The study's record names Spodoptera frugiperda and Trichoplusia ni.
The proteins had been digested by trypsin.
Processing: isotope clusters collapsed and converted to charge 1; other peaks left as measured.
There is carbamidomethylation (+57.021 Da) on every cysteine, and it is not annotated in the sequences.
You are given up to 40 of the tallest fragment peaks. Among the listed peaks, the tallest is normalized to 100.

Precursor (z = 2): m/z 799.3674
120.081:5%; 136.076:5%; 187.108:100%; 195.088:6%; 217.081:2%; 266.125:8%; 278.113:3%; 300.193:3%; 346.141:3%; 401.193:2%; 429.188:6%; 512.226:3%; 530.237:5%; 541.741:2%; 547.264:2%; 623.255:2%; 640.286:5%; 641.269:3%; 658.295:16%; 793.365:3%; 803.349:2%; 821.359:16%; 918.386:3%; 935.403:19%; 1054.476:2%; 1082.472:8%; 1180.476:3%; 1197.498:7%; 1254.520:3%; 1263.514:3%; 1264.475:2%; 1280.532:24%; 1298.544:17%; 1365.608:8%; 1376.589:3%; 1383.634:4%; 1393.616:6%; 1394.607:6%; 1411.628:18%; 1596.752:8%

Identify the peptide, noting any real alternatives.
1. GHAYTQYNFDTLPA [confident]

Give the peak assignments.
187.108: y2
1280.532: b11-H2O
935.403: b8
1411.628: b12
1298.544: b11
658.295: b6
821.359: b7
266.125: b3
1082.472: b9
1197.498: b10
1394.607: b12-NH3
1393.616: b12-H2O
195.088: b2
429.188: b4
530.237: b5
136.076: imm Y
120.081: imm F
640.286: b6-H2O
1383.634: a12
512.226: b5-H2O
278.113: int(YN)
793.365: a7
1180.476: b10-NH3
641.269: b6-NH3
300.193: y3
217.081: int(DT)
1054.476: a9
401.193: a4
541.741: b9++
803.349: b7-H2O

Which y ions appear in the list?
y2 and y3.

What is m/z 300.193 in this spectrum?
Ion: y3. m/z: 300.193. Corresponds to the last 3 residues (LPA), charge 1+.